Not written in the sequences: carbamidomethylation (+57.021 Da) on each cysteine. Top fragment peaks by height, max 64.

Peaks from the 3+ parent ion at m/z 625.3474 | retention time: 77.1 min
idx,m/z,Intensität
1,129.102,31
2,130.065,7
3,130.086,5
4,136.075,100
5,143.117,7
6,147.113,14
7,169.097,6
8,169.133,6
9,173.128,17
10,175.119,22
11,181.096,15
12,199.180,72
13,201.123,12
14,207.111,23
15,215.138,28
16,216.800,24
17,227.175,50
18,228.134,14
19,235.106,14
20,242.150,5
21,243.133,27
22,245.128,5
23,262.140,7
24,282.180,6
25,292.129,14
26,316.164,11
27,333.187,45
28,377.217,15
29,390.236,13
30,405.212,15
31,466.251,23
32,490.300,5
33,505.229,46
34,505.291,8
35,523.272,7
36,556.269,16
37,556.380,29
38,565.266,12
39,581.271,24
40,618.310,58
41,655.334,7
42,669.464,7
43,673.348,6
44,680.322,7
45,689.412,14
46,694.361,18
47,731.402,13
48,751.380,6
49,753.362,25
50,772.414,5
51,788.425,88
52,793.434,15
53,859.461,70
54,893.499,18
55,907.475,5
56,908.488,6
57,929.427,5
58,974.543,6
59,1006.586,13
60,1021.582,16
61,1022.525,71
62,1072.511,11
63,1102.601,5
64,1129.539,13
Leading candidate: KTGN[Deamidated]GITVGAGDLALSISAK, probability 75%
Measured neutral mass: 1873.020 Da
Annotated peaks:
* 129.102 = y1-H2O
* 147.113 = y1
* 689.412 = y7
* 201.123 = y2-NH3
* 1072.511 = b12
* 505.291 = y5
* 655.334 = b7-H2O
* 673.348 = b7
* 974.543 = y10
* 1102.601 = y12
* 130.086 = y1-NH3
* 772.414 = b8

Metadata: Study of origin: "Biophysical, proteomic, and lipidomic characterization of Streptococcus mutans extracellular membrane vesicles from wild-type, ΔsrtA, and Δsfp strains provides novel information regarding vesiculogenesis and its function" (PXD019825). Sample source (organism): Streptococcus mutans serotype C. Sample details: material: cytoplasmic membrane; medium: Terleckyj defined medium; genotype: srtA deletion. Protease: trypsin. Spectra from Q Exactive HF.